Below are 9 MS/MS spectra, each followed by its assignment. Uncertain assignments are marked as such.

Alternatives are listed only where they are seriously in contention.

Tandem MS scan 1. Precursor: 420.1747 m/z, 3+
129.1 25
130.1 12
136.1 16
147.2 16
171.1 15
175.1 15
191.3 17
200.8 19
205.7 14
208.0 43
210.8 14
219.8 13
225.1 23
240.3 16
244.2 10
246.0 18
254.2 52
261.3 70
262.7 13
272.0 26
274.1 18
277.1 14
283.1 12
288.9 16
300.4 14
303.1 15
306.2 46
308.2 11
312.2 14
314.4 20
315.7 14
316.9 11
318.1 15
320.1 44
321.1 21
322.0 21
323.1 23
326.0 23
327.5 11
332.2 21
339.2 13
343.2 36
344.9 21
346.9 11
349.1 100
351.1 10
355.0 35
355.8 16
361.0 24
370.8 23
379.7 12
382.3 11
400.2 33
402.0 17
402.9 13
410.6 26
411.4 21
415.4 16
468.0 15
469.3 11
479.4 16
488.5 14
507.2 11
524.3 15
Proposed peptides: {"SHRGS(+79.97)SS(+79.97)PRK": "possible", "S(+79.97)HRGSSS(+79.97)PRK": "unlikely", "SHRGS(+79.97)S(+79.97)SPRK": "unlikely", "S(+79.97)HRGSS(+79.97)SPRK": "unlikely"}
Marked peaks (first sequence):
129.1 25 unknown
130.1 12 unknown
136.1 16 unknown
147.2 16 y1
171.1 15 unknown
175.1 15 unknown
191.3 17 unknown
200.8 19 unknown
205.7 14 unknown
208.0 43 unknown
210.8 14 unknown
219.8 13 unknown
225.1 23 b2
240.3 16 unknown
244.2 10 unknown
246.0 18 unknown
254.2 52 b5-H3PO4^2+
261.3 70 unknown
262.7 13 unknown
272.0 26 unknown
274.1 18 unknown
277.1 14 unknown
283.1 12 unknown
288.9 16 unknown
300.4 14 unknown
303.1 15 y2 or b5^2+
306.2 46 unknown
308.2 11 unknown
312.2 14 unknown
314.4 20 unknown
315.7 14 unknown
316.9 11 unknown
318.1 15 unknown
320.1 44 unknown
321.1 21 unknown
322.0 21 unknown
323.1 23 unknown
326.0 23 unknown
327.5 11 unknown
332.2 21 unknown
339.2 13 unknown
343.2 36 unknown
344.9 21 unknown
346.9 11 b6^2+
349.1 100 unknown
351.1 10 unknown
355.0 35 unknown
355.8 16 unknown
361.0 24 unknown
370.8 23 unknown
379.7 12 unknown
382.3 11 unknown
400.2 33 y3
402.0 17 unknown
402.9 13 unknown
410.6 26 unknown
411.4 21 unknown
415.4 16 unknown
468.0 15 unknown
469.3 11 unknown
479.4 16 unknown
488.5 14 unknown
507.2 11 unknown
524.3 15 unknown

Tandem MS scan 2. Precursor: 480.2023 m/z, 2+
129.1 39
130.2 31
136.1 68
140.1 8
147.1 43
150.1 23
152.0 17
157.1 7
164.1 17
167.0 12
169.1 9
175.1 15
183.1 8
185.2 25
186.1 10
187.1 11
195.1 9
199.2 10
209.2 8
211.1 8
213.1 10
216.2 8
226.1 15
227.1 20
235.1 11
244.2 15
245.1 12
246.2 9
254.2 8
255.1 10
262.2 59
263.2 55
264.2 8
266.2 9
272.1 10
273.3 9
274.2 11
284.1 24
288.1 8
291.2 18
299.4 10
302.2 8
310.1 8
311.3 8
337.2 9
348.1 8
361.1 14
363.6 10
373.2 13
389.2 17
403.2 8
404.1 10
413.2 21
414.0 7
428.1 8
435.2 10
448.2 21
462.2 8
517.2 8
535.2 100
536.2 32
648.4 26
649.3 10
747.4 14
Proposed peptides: {"MVLS(+79.97)GEDK selected as M+1": "confident"}
Marked peaks:
129.1 39 y1-H2O
130.2 31 unknown
136.1 68 unknown
140.1 8 unknown
147.1 43 y1
150.1 23 unknown
152.0 17 unknown
157.1 7 unknown
164.1 17 unknown
167.0 12 unknown
169.1 9 unknown
175.1 15 unknown
183.1 8 unknown
185.2 25 unknown
186.1 10 unknown
187.1 11 unknown
195.1 9 unknown
199.2 10 unknown
209.2 8 unknown
211.1 8 unknown
213.1 10 b2-H2O
216.2 8 unknown
226.1 15 unknown
227.1 20 unknown
235.1 11 unknown
244.2 15 unknown
245.1 12 unknown
246.2 9 unknown
254.2 8 unknown
255.1 10 unknown
262.2 59 y2
263.2 55 unknown
264.2 8 unknown
266.2 9 unknown
272.1 10 unknown
273.3 9 unknown
274.2 11 unknown
284.1 24 unknown
288.1 8 unknown
291.2 18 unknown
299.4 10 unknown
302.2 8 unknown
310.1 8 unknown
311.3 8 unknown
337.2 9 unknown
348.1 8 unknown
361.1 14 unknown
363.6 10 unknown
373.2 13 y3-H2O
389.2 17 unknown
403.2 8 unknown
404.1 10 unknown
413.2 21 b4-H3PO4
414.0 7 unknown
428.1 8 unknown
435.2 10 unknown
448.2 21 y4
462.2 8 unknown
517.2 8 y5-H3PO4
535.2 100 unknown
536.2 32 unknown
648.4 26 unknown
649.3 10 unknown
747.4 14 unknown

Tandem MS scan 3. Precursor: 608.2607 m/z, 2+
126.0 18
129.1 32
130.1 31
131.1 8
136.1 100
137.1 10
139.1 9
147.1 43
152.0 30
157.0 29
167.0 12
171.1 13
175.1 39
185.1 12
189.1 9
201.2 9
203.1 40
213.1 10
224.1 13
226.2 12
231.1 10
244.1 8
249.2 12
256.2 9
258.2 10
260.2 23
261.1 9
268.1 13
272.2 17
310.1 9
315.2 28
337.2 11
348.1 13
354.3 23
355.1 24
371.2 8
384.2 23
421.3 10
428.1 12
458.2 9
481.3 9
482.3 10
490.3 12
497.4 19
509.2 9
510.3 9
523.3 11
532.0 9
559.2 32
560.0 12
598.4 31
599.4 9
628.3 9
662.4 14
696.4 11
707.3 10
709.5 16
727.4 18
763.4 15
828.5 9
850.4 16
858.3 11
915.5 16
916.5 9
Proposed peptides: {"S(+79.97)PTSTGDTELK": "likely", "SPT(+79.97)STGDTELK": "unlikely"}
Marked peaks (first sequence):
126.0 18 unknown
129.1 32 y1-H2O
130.1 31 unknown
131.1 8 unknown
136.1 100 unknown
137.1 10 unknown
139.1 9 unknown
147.1 43 y1
152.0 30 unknown
157.0 29 unknown
167.0 12 b2-H3PO4
171.1 13 unknown
175.1 39 unknown
185.1 12 unknown
189.1 9 unknown
201.2 9 unknown
203.1 40 unknown
213.1 10 unknown
224.1 13 unknown
226.2 12 unknown
231.1 10 unknown
244.1 8 unknown
249.2 12 unknown
256.2 9 unknown
258.2 10 unknown
260.2 23 y2
261.1 9 unknown
268.1 13 b3-H3PO4
272.2 17 unknown
310.1 9 unknown
315.2 28 unknown
337.2 11 unknown
348.1 13 b3-H2O
354.3 23 unknown
355.1 24 b4-H3PO4
371.2 8 y3-H2O
384.2 23 unknown
421.3 10 unknown
428.1 12 unknown
458.2 9 unknown
481.3 9 unknown
482.3 10 unknown
490.3 12 y4
497.4 19 unknown
509.2 9 unknown
510.3 9 unknown
523.3 11 unknown
532.0 9 unknown
559.2 32 precursor-H3PO4^2+
560.0 12 unknown
598.4 31 unknown
599.4 9 unknown
628.3 9 b7-H3PO4
662.4 14 y6
696.4 11 unknown
707.3 10 unknown
709.5 16 unknown
727.4 18 unknown
763.4 15 y7
828.5 9 unknown
850.4 16 y8
858.3 11 b9-H3PO4
915.5 16 unknown
916.5 9 unknown

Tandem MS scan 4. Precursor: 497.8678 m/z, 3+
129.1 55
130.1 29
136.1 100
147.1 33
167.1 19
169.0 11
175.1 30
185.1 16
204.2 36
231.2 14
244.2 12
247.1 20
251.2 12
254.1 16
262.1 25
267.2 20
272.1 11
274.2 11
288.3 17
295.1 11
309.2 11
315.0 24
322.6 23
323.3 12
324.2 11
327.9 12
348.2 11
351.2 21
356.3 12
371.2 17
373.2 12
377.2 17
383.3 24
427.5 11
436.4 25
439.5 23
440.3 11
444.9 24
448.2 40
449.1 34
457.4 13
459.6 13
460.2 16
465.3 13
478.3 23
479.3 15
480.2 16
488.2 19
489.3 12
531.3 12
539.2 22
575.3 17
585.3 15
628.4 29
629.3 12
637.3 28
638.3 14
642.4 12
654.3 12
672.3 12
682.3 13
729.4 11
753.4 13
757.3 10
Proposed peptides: {"KYDDDIS(+79.97)PSEDK": "confident"}
Marked peaks:
129.1 55 y1-H2O
130.1 29 unknown
136.1 100 Imm-Y
147.1 33 y1
167.1 19 unknown
169.0 11 unknown
175.1 30 unknown
185.1 16 unknown
204.2 36 b3^2+
231.2 14 unknown
244.2 12 unknown
247.1 20 unknown
251.2 12 unknown
254.1 16 unknown
262.1 25 y2
267.2 20 unknown
272.1 11 unknown
274.2 11 unknown
288.3 17 unknown
295.1 11 unknown
309.2 11 unknown
315.0 24 unknown
322.6 23 unknown
323.3 12 unknown
324.2 11 unknown
327.9 12 unknown
348.2 11 unknown
351.2 21 unknown
356.3 12 unknown
371.2 17 unknown
373.2 12 unknown
377.2 17 unknown
383.3 24 unknown
427.5 11 unknown
436.4 25 unknown
439.5 23 unknown
440.3 11 unknown
444.9 24 unknown
448.2 40 unknown
449.1 34 unknown
457.4 13 unknown
459.6 13 unknown
460.2 16 unknown
465.3 13 unknown
478.3 23 y4
479.3 15 unknown
480.2 16 unknown
488.2 19 unknown
489.3 12 unknown
531.3 12 unknown
539.2 22 unknown
575.3 17 y5
585.3 15 unknown
628.4 29 unknown
629.3 12 unknown
637.3 28 b5
638.3 14 b5 iso1
642.4 12 unknown
654.3 12 unknown
672.3 12 unknown
682.3 13 y11^2+
729.4 11 unknown
753.4 13 unknown
757.3 10 unknown

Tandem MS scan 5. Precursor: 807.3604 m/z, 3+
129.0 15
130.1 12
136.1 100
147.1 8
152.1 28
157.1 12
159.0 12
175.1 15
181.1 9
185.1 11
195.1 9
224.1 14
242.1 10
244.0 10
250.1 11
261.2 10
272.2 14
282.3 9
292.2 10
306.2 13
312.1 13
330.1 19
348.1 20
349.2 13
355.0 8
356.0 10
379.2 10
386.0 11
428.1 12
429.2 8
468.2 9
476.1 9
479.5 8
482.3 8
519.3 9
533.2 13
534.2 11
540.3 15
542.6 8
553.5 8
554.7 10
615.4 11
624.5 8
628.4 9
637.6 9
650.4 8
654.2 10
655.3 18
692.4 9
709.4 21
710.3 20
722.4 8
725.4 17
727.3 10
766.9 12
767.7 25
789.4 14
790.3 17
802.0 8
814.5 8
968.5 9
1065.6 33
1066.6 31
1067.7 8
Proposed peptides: no reliable match

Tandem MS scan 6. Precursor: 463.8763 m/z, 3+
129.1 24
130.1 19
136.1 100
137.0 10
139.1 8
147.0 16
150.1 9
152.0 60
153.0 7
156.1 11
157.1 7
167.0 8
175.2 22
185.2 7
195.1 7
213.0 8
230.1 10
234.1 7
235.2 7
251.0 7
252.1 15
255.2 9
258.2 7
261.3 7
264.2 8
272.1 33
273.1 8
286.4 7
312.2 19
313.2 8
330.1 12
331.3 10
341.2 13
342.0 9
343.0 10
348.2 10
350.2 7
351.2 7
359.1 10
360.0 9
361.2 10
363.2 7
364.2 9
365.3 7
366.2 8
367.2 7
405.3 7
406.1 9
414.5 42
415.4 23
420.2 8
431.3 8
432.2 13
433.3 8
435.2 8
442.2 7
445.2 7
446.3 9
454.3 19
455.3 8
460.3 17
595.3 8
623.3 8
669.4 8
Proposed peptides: {"RDSTYSQLS(+79.97)PR": "possible", "RDSTYS(+79.97)QLSPR": "unlikely"}
Marked peaks (first sequence):
129.1 24 a1
130.1 19 unknown
136.1 100 Imm-Y
137.0 10 unknown
139.1 8 unknown
147.0 16 unknown
150.1 9 unknown
152.0 60 unknown
153.0 7 unknown
156.1 11 unknown
157.1 7 unknown
167.0 8 unknown
175.2 22 y1
185.2 7 unknown
195.1 7 unknown
213.0 8 unknown
230.1 10 unknown
234.1 7 unknown
235.2 7 unknown
251.0 7 unknown
252.1 15 unknown
255.2 9 y2-NH3 or b2-NH3
258.2 7 unknown
261.3 7 unknown
264.2 8 unknown
272.1 33 y2 or b2
273.1 8 unknown
286.4 7 unknown
312.2 19 b5^2+
313.2 8 unknown
330.1 12 unknown
331.3 10 unknown
341.2 13 unknown
342.0 9 unknown
343.0 10 unknown
348.2 10 unknown
350.2 7 unknown
351.2 7 unknown
359.1 10 b3
360.0 9 unknown
361.2 10 unknown
363.2 7 unknown
364.2 9 unknown
365.3 7 unknown
366.2 8 unknown
367.2 7 unknown
405.3 7 unknown
406.1 9 unknown
414.5 42 unknown
415.4 23 unknown
420.2 8 unknown
431.3 8 precursor-H3PO4^3+
432.2 13 a4
433.3 8 unknown
435.2 8 unknown
442.2 7 b4-H2O
445.2 7 unknown
446.3 9 unknown
454.3 19 y4-H3PO4
455.3 8 y4-H3PO4 iso1
460.3 17 b4
595.3 8 unknown
623.3 8 b5
669.4 8 y6-H3PO4

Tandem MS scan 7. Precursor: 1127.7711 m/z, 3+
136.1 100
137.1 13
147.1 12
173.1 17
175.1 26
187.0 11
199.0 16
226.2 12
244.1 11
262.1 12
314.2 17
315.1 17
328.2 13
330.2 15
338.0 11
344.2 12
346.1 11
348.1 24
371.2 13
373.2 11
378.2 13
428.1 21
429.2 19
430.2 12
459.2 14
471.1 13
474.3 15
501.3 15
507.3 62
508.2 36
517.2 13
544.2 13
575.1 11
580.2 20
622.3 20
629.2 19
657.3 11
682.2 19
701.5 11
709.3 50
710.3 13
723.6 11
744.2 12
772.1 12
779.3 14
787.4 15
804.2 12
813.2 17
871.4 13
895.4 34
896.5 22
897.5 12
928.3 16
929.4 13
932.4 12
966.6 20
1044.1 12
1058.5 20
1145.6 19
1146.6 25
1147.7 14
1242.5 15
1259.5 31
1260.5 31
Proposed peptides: unidentified

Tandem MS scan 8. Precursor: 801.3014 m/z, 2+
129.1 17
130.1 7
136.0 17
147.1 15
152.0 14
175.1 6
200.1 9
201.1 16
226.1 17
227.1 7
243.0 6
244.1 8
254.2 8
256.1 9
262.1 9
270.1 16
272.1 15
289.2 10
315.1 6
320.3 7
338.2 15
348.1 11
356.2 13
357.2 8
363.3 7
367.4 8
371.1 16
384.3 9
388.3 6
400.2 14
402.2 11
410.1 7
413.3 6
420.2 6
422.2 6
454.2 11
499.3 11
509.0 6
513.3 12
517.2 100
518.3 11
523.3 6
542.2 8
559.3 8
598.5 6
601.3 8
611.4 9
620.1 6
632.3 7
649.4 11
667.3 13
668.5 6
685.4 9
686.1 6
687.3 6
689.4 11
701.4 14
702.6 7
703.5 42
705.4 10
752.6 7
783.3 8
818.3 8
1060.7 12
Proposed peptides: {"SSS(+79.97)AENQEGDPGTDK": "likely", "S(+79.97)SSAENQEGDPGTDK": "unlikely", "SS(+79.97)SAENQEGDPGTDK": "unlikely"}
Marked peaks (first sequence):
129.1 17 y1-H2O
130.1 7 unknown
136.0 17 unknown
147.1 15 y1 or a2
152.0 14 unknown
175.1 6 b2
200.1 9 unknown
201.1 16 unknown
226.1 17 unknown
227.1 7 unknown
243.0 6 unknown
244.1 8 unknown
254.2 8 unknown
256.1 9 unknown
262.1 9 y2
270.1 16 unknown
272.1 15 unknown
289.2 10 unknown
315.1 6 b4-H3PO4
320.3 7 unknown
338.2 15 unknown
348.1 11 unknown
356.2 13 unknown
357.2 8 unknown
363.3 7 y3
367.4 8 unknown
371.1 16 unknown
384.3 9 unknown
388.3 6 unknown
400.2 14 unknown
402.2 11 y4-H2O
410.1 7 unknown
413.3 6 b4
420.2 6 y4
422.2 6 unknown
454.2 11 unknown
499.3 11 y5-H2O
509.0 6 unknown
513.3 12 unknown
517.2 100 y5
518.3 11 y5 iso1
523.3 6 unknown
542.2 8 b5
559.3 8 unknown
598.5 6 unknown
601.3 8 unknown
611.4 9 unknown
620.1 6 unknown
632.3 7 y6
649.4 11 unknown
667.3 13 unknown
668.5 6 unknown
685.4 9 unknown
686.1 6 b7-H3PO4
687.3 6 unknown
689.4 11 y7
701.4 14 unknown
702.6 7 unknown
703.5 42 unknown
705.4 10 unknown
752.6 7 unknown
783.3 8 unknown
818.3 8 y8
1060.7 12 y10

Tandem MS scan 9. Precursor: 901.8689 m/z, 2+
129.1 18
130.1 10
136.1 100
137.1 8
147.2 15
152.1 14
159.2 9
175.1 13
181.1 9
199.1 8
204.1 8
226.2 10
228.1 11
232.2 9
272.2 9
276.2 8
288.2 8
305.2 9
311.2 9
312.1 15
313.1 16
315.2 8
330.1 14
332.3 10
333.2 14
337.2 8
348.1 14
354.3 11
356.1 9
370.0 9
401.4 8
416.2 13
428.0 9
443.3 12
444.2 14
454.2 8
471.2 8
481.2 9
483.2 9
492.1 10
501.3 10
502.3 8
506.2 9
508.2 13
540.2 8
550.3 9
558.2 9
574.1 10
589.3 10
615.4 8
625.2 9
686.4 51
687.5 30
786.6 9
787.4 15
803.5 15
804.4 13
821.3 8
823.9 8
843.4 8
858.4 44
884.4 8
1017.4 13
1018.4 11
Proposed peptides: none found

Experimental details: Organism: Mus musculus. Mass spectrometer used: Orbitrap Fusion Lumos. Low-resolution MS/MS; allow 0.5 m/z on fragment masses.